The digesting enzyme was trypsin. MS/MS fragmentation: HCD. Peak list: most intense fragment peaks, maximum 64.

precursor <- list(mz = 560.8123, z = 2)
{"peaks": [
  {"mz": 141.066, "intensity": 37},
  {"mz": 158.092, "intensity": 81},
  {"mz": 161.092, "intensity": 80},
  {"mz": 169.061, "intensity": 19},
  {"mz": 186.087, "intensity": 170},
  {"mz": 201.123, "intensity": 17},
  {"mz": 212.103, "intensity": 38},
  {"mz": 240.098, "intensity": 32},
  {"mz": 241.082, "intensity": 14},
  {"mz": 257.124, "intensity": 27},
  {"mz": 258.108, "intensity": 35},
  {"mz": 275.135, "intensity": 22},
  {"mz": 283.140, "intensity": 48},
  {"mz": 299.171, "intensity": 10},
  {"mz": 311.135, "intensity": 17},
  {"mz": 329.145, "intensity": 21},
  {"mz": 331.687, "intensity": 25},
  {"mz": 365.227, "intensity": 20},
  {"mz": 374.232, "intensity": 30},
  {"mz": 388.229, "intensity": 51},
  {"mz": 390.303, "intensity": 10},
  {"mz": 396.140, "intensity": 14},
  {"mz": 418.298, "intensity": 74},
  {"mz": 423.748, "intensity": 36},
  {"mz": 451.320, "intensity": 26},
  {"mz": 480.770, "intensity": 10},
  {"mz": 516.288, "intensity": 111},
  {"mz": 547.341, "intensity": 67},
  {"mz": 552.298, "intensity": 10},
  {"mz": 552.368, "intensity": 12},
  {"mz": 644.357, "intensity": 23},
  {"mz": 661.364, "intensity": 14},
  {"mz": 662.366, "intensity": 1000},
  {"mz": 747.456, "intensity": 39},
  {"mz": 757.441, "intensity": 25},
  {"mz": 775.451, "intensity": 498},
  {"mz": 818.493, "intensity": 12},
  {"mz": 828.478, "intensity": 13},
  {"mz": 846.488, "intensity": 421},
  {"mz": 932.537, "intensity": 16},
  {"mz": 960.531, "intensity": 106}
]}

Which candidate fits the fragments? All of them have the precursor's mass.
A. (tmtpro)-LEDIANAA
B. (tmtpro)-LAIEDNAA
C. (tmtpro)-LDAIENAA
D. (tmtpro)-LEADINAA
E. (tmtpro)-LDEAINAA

Candidate A, (tmtpro)-LEDIANAA.

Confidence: near certain, 99%
Peaks accounted for: b_3 662.37 | b_4 775.45 | b_5 846.49 | internal-AN 186.09 | b_6 960.53 | internal-AN-CO 158.09 | y_2 161.09 | b_1 418.30 | b_2 547.34 | a_4 747.46 | y_3-NH3 258.11 | y_3-H2O 257.12 | b_4-H2O 757.44 | b_3-H2O 644.36 | y_3 275.14 | y_4-NH3 329.15 | a_6 932.54 | b_5-H2O 828.48 | a_5 818.49 | internal-IAN 299.17 | a_1 390.30 | precursor-NH3^2 552.30